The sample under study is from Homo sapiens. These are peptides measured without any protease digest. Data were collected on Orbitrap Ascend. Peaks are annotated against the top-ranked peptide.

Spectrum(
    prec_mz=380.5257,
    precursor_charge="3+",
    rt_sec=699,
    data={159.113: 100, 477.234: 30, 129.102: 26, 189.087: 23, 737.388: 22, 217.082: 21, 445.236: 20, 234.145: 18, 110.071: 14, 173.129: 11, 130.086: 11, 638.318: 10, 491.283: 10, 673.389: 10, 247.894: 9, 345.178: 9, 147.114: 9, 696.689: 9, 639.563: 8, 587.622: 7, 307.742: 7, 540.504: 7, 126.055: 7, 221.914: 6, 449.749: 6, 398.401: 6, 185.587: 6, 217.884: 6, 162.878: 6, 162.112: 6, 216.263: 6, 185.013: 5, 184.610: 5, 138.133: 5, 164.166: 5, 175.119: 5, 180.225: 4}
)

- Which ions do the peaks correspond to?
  [(147.11, "y1+"), (234.15, "y2+"), (491.28, "y4+"), (638.32, "y5+"), (737.39, "y6+"), (477.23, "y8++"), (129.10, "y1-H2O+"), (130.09, "y1-NH3+"), (345.18, "y3-H2O+"), (673.39, "y6-CH4SO+"), (445.24, "y8-CH4SO++"), (159.11, "a2+"), (189.09, "int. SE-CO"), (217.08, "int. SE")]

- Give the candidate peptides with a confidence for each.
  SVSEVM[+15.9949]KESK, probability 0.99

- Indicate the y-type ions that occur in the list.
  y1, y2, y4, y5, y6 and y8.

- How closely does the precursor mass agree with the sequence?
  Theoretical m/z = 380.5253, thus error = +1.1 ppm.